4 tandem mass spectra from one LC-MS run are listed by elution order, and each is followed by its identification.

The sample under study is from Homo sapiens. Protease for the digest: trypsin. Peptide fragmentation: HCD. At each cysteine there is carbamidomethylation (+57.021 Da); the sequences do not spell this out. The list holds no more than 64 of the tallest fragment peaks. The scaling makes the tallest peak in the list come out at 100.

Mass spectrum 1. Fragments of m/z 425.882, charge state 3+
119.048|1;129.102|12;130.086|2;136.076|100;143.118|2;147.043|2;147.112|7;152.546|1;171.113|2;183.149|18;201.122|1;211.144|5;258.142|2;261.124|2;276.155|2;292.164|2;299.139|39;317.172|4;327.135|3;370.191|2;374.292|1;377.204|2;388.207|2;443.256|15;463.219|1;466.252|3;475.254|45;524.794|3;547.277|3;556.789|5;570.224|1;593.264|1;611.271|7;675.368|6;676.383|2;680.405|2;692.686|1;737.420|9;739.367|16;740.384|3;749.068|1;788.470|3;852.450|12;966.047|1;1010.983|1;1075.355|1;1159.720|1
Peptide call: YYPLKSM(+15.99)TEK, firm
Molecular formula: C58H90N12O18S
Calculated mass: 1274.6217 Da
Backbone bonds with an ion: 8 of 9
Residues whose order the peaks leave open: S6-M7
Peak labels:
m/z 129.102: y1-H2O
m/z 130.086: y1-NH3
m/z 136.076: Imm-Y
m/z 147.112: y1
m/z 183.149: int. PL-CO
m/z 211.144: int. PL
m/z 258.142: y2-H2O
m/z 261.124: int. YP
m/z 276.155: y2
m/z 299.139: a2
m/z 317.172: y8^3
m/z 327.135: b2
m/z 370.191: y6^2
m/z 377.204: y3
m/z 443.256: y8-CH4SO^2
m/z 466.252: y8-H2O^2
m/z 475.254: y8^2
m/z 547.277: y5-CH4SO
m/z 556.789: y9^2
m/z 593.264: y5-H2O
m/z 611.271: y5
m/z 675.368: y6-CH4SO
m/z 739.367: y6
m/z 852.450: y7

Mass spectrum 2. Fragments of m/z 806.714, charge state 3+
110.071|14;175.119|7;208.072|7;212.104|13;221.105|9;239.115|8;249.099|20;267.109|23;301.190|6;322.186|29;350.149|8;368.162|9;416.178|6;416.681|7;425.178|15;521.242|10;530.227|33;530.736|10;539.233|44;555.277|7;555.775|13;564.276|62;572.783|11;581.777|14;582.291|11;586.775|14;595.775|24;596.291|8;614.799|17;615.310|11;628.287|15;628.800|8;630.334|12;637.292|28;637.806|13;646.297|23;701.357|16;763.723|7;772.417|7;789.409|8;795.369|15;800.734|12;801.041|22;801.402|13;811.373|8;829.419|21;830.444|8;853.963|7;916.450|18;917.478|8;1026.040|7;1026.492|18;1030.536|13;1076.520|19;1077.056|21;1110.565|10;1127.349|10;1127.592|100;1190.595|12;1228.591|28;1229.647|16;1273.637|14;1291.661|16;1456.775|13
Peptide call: (+42.01)-SHTSEGAHLDITPNSGAAGNSAGPK, good
Molecular formula: C99H156N32O39
Calculated mass: 2417.1207 Da
Backbone bonds with an ion: 9 of 24
Residues whose order the peaks leave open: S1-H2, T3-H8, L9-D10, P13-N14, G16-A17, A18-A22, G23-K25
Peak labels:
m/z 110.071: Imm-H
m/z 212.104: int. PN
m/z 239.115: a2
m/z 249.099: b2-H2O
m/z 267.109: b2
m/z 301.190: y3
m/z 322.186: int. AHL
m/z 350.149: b3-H2O
m/z 416.178: b8-H2O^2
m/z 416.681: b8-H2O^2 iso1
m/z 425.178: b8^2
m/z 530.227: b10-H2O^2
m/z 539.233: b10^2
m/z 555.277: y13-H2O^2
m/z 564.276: y13^2
m/z 586.775: b11-H2O^2
m/z 595.775: b11^2
m/z 614.799: y14^2
m/z 637.292: b12-H2O^2
m/z 646.297: b12^2
m/z 701.357: y8
m/z 795.369: b15^2
m/z 801.041: precursor-NH3^3
m/z 829.419: y10
m/z 916.450: y11
m/z 1076.520: y23^2
m/z 1228.591: y14

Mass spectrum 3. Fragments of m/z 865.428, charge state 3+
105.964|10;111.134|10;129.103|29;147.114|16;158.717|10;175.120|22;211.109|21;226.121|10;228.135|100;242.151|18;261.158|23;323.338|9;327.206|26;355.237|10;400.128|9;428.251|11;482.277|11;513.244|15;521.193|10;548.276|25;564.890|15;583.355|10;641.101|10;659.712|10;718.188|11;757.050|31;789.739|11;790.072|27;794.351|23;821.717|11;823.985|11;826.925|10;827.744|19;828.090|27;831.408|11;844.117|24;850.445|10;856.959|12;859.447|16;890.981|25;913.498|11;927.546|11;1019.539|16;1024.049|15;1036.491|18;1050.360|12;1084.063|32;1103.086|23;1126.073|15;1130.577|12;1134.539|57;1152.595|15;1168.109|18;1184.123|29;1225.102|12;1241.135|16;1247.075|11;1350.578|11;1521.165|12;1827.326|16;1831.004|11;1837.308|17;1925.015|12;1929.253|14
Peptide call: LNVTEQEKIDKLM(+15.99)IEMDGTENK, good
Molecular formula: C108H184N28O41S2
Calculated mass: 2593.2615 Da
Backbone bonds with an ion: 8 of 21
Residues whose order the peaks leave open: E5-E15, M16-D17, G18-E20
Peak labels:
m/z 129.103: y1-H2O
m/z 147.114: y1
m/z 211.109: b2-NH3
m/z 228.135: b2
m/z 261.158: y2
m/z 327.206: b3
m/z 428.251: b4
m/z 548.276: y5
m/z 794.351: y7
m/z 827.744: y21^3
m/z 859.447: precursor-H2O^3
m/z 1134.539: y19^2
m/z 1152.595: b10-H2O

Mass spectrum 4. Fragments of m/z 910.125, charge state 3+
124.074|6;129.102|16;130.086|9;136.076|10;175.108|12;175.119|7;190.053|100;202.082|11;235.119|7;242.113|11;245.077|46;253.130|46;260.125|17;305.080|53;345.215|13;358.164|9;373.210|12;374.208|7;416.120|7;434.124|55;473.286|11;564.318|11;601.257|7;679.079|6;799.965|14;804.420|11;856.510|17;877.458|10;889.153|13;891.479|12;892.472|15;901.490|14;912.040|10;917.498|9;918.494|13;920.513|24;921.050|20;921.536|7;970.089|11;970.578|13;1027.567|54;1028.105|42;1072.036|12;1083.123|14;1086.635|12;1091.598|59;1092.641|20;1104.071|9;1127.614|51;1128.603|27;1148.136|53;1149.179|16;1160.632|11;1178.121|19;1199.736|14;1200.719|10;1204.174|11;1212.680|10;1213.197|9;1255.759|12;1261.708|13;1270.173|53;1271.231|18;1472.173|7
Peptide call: (+42.01)-M(+15.99)DELQDVQLTEIKPLLNDKNGTR, good
Molecular formula: C115H194N32O42S
Calculated mass: 2727.3749 Da
Backbone bonds with an ion: 8 of 22
Residues whose order the peaks leave open: D6-V7, Q8-K13, P14-T22
Peak labels:
m/z 175.119: y1
m/z 190.053: b1
m/z 245.077: int. DE
m/z 305.080: b2
m/z 358.164: int. DEL
m/z 434.124: b3
m/z 564.318: y10^2
m/z 920.513: y16^2
m/z 1027.567: y18^2
m/z 1091.598: y19^2
m/z 1127.614: y10
m/z 1148.136: y20^2
m/z 1270.173: y22^2